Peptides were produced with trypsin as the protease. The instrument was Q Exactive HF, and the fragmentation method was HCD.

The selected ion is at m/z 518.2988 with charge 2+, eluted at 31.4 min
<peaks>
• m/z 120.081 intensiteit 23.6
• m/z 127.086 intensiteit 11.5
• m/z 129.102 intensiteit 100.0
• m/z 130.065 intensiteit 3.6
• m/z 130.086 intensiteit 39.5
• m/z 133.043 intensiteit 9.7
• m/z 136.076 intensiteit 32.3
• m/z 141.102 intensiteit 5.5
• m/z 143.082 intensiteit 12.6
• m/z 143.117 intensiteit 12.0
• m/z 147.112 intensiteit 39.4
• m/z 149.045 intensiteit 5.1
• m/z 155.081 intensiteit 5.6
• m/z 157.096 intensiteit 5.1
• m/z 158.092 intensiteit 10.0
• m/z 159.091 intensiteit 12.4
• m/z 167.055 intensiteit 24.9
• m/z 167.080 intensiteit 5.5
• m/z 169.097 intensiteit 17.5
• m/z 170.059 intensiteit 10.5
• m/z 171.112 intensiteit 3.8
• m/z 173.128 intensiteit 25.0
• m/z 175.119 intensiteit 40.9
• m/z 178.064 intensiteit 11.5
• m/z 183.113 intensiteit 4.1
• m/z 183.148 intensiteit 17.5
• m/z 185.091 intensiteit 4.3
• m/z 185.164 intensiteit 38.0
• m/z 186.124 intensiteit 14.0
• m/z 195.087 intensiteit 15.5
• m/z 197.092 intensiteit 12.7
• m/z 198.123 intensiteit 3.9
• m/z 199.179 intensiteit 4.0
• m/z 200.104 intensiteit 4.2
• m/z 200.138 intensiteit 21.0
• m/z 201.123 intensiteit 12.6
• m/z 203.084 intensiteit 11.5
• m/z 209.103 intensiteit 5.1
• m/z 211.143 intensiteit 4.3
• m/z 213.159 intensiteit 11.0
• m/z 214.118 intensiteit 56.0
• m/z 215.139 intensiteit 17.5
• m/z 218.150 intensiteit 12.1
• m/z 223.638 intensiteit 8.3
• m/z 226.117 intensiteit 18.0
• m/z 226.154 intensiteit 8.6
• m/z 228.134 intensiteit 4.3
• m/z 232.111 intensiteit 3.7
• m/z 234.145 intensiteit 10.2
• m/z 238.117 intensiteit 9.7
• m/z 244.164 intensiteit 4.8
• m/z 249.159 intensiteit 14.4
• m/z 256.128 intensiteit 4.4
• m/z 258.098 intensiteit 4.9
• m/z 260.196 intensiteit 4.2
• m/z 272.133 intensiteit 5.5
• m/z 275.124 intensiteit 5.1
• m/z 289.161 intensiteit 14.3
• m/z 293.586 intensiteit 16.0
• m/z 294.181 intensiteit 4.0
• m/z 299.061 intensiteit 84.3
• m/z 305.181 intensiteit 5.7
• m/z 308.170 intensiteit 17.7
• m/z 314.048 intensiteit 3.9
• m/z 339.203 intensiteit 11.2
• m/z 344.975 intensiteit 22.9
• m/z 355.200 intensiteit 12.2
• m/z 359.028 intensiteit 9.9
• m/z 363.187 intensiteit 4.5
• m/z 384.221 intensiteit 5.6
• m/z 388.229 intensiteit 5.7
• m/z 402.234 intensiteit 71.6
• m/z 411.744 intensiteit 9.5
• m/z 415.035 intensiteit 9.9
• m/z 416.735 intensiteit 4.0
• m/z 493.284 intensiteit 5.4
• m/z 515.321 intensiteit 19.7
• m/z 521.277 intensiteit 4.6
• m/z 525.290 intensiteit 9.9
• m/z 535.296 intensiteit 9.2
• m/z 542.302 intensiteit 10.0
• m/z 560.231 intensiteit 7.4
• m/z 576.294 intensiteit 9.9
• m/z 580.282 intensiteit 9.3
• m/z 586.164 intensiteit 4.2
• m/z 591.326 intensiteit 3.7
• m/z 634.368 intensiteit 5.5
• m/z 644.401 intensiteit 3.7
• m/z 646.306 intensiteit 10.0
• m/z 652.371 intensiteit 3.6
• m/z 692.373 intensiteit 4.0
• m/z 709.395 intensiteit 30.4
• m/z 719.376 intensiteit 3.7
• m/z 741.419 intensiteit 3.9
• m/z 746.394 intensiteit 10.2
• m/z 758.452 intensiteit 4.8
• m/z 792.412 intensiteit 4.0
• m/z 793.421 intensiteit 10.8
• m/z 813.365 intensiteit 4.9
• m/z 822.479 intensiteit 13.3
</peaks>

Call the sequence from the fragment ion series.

For precursor m/z 518.2988 and charge 2+: neutral mass 1034.583 Da.

Take water plus a proton (19.018) as the start and read the y series from the C-terminus:
y1 147.112: +128.094 = K
y2 218.150: +71.038 = A
y3 305.181: +87.031 = S
y4 402.234: +97.053 = P
y5 515.321: +113.087 = L/I
y6 652.371: +137.050 = H
y7 709.395: +57.024 = G
y8 822.479: +113.084 = L/I
From the last y ion up to MH+: 213.11 = a gap that could be G + R, or N + V

The b ions, taken from the N-terminus, build up from a proton (1.007):
b2 214.118: +213.111 = a gap that could be G + R, or N + V
b4 384.221: +170.103 = a gap that could be A + V, or G + L/I
b5 521.277: +137.056 = H
b6 634.368: +113.091 = L/I

Putting the steps together: <213.111>LGHLPSAK. This is not a full sequence. Read L as L or I.

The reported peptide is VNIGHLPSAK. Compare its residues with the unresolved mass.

213.111: VN, 213.111 by calculation
Whole peptide: calculated 1034.587 Da, measured 1034.583.

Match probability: 0.99
Peaks accounted for: 129.102: y1-H2O, 130.086: y1-NH3, 147.112: y1, 186.124: a2, 197.092: b2-NH3, 200.138: y2-H2O, 201.123: y2-NH3, 214.118: b2, 218.150: y2, 238.117: internal PSA-H2O, 249.159: y5-H2O^2, 256.128: internal PSA, 305.181: y3, 308.170: internal IGH, 355.200: y7^2, 384.221: b4, 402.234: y4, 411.744: y8^2, 493.284: a5, 515.321: y5, 521.277: b5, 634.368: b6, 652.371: y6, 692.373: y7-NH3, 709.395: y7, 822.479: y8